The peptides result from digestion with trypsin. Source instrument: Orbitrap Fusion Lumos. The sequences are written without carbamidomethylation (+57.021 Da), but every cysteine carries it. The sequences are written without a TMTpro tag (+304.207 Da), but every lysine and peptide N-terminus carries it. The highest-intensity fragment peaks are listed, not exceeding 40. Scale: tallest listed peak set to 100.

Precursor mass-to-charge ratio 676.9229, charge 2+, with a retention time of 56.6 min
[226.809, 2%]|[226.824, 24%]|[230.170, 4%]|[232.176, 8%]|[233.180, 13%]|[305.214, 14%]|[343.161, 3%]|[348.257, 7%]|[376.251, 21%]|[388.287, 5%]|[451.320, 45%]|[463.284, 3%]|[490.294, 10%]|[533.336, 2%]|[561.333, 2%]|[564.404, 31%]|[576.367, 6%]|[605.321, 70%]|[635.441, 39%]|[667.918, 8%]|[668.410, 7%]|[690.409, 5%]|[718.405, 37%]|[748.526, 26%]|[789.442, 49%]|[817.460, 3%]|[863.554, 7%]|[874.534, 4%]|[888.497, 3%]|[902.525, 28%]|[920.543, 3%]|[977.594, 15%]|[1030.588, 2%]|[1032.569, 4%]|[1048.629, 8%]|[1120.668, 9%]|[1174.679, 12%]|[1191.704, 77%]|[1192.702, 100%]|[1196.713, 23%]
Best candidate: ANDIALK (high)
Mods: only the fixed ones
Share of listed intensity explained: 58%
Bond coverage: 6 of 6
Neutral mass: 1351.831 Da
Peak identities:
[226.809, 2%] [none]|[226.824, 24%] [none]|[230.170, 4%] [none]|[232.176, 8%] [none]|[233.180, 13%] [none]|[305.214, 14%] [cleaved tag]|[343.161, 3%] [int NDI]|[348.257, 7%] [a1]|[376.251, 21%] [b1]|[388.287, 5%] [none]|[451.320, 45%] [y1]|[463.284, 3%] [none]|[490.294, 10%] [b2]|[533.336, 2%] [none]|[561.333, 2%] [none]|[564.404, 31%] [y2]|[576.367, 6%] [none]|[605.321, 70%] [b3]|[635.441, 39%] [y3]|[667.918, 8%] [parent-H2O++]|[668.410, 7%] [parent-NH3++]|[690.409, 5%] [a4]|[718.405, 37%] [b4]|[748.526, 26%] [y4]|[789.442, 49%] [b5]|[817.460, 3%] [none]|[863.554, 7%] [y5]|[874.534, 4%] [a6]|[888.497, 3%] [none]|[902.525, 28%] [b6]|[920.543, 3%] [none]|[977.594, 15%] [y6]|[1030.588, 2%] [none]|[1032.569, 4%] [none]|[1048.629, 8%] [none]|[1120.668, 9%] [none]|[1174.679, 12%] [none]|[1191.704, 77%] [none]|[1192.702, 100%] [none]|[1196.713, 23%] [none]